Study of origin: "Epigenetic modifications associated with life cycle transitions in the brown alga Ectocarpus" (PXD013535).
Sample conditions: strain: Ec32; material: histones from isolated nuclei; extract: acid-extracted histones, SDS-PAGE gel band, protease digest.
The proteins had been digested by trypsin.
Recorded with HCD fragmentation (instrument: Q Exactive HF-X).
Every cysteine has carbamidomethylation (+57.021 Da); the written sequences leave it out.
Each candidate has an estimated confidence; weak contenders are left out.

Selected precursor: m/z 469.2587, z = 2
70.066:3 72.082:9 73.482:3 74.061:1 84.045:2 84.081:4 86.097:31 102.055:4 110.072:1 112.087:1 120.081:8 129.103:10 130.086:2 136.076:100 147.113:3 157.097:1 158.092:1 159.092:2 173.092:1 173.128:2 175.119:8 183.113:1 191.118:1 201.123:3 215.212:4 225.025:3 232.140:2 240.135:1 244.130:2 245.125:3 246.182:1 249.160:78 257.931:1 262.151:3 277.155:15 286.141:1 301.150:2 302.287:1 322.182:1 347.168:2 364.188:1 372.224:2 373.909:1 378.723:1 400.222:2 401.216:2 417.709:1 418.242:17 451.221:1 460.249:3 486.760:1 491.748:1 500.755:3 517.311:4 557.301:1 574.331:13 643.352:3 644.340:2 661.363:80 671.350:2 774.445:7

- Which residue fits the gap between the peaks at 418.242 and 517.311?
  The residue matching the gap of 99.069 is valine (V), residue mass 99.068.

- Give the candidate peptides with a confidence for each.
  YLSGVGVSR
Confidence: 99%
Could also be: nothing close

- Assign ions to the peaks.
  [(175.12, "y1"), (262.15, "y2"), (418.24, "y4"), (517.31, "y5"), (574.33, "y6"), (661.36, "y7"), (774.45, "y8"), (277.16, "b2"), (364.19, "b3"), (158.09, "y1-NH3"), (245.13, "y2-NH3"), (401.22, "y4-NH3"), (557.30, "y6-NH3"), (643.35, "y7-H2O"), (644.34, "y7-NH3"), (322.18, "y7-H2O++"), (378.72, "y8-H2O++"), (249.16, "a2"), (460.25, "precursor-H2O++"), (129.10, "int GV-CO"), (157.10, "int GV"), (173.13, "int LS-CO"), (183.11, "int LS-H2O"), (201.12, "int LS"), (244.13, "int SGV"), (301.15, "int SGVG"), (72.08, "immonium V"), (86.10, "immonium L/I"), (112.09, "immonium R-NH3"), (136.08, "immonium Y")]

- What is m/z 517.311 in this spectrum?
  The ion y5 gives the peak at m/z 517.311; it corresponds to the last 5 residues (VGVSR), charge 1+.

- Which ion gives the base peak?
  Peak m/z 136.076 -> immonium Y: the immonium ion of tyrosine.

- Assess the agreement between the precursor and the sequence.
  The error is 0.0 ppm, given a calculated m/z of 469.2587.

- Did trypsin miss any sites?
  There are none.